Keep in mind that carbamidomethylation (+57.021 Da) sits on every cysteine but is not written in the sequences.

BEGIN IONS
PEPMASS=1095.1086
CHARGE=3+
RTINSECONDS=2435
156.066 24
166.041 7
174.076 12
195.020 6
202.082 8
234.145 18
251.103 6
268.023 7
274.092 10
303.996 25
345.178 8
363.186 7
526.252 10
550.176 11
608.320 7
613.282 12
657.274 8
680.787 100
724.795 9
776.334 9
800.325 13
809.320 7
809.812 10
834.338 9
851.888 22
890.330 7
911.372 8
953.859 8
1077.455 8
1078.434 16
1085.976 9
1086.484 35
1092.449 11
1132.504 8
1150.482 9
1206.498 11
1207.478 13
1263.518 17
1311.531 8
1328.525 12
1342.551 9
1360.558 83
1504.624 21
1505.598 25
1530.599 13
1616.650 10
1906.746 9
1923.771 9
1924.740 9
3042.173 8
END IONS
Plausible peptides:
1) GYNHGQGNYSSYSNSYGSPGGGGGSDYSYESK (90%)
Molecular formula: C139H187N39O55
Precursor error: +0.2 ppm
Matched intensity: 55%
Bonds covered: 14 of 31
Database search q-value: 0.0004
From protein: Interleukin enhancer binding factor 3 (ILF3, F1MMA0)
Location: 776-807
Protein's organism: Bos taurus
Observed mass: 3282.304 Da
Residues the ladder does not order: G1-Q6, G7-S10, S11-Y12, S13-S15, G17-S18, G23-D26, S31-K32
Matched peaks:
202.08 int(SN)
234.15 y2
251.10 int(YS)
345.18 y3-H2O
363.19 y3
526.25 y4
613.28 y5
657.27 b6
680.79 y14 2+
776.33 y6
834.34 y17 2+
953.86 b18-NH3 2+
1078.43 b10
1092.45 y10
1206.50 y12
1263.52 y13
1328.53 b12
1342.55 y14-H2O
1360.56 y14
1504.62 y16
1616.65 b15
1906.75 b18-NH3
1923.77 b18

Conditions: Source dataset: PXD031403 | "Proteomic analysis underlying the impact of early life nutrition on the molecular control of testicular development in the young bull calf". Species: Bos taurus. The sample: material: testes parenchyma. The peptides come from proteins digested with trypsin. Instrument: Q Exactive, HCD.